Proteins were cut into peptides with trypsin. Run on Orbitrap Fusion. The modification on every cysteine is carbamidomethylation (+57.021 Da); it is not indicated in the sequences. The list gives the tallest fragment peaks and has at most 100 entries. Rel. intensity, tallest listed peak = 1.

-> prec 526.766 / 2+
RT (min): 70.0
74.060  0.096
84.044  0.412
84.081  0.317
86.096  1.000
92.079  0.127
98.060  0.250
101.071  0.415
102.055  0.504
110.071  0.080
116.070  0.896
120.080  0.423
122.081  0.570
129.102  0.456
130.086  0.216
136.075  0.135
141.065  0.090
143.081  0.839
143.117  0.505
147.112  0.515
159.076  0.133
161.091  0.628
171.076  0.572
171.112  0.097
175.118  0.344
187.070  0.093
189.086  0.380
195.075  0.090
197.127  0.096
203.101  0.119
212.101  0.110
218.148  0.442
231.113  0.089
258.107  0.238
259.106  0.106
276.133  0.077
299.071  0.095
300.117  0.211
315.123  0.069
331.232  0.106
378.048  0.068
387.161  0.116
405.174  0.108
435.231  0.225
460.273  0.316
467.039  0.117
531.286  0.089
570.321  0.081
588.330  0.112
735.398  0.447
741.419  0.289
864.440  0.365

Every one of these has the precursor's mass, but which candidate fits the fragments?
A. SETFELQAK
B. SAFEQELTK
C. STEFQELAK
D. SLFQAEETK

C. Counting the matched b and y ions gives 4 for A, 2 for B, 8 for C and 1 for D.

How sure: 0.99
Peak assignments:
y1: 147.112
y2: 218.148
y3: 331.232
y4: 460.273
y5: 588.330
y6: 735.398
y7: 864.440
b2: 189.086
y1-H2O: 129.102
y1-NH3: 130.086
y5-H2O: 570.321
b2-H2O: 171.076
b3-H2O: 300.117
a2: 161.091
internal QE: 258.107
internal FQ: 276.133
internal EFQ-H2O: 387.161
internal EFQ: 405.174
imm(T): 74.060
imm(E-H2O): 84.044
imm(K-NH3): 84.081
imm(L/I): 86.096
imm(Q): 101.071
imm(E): 102.055
imm(F): 120.080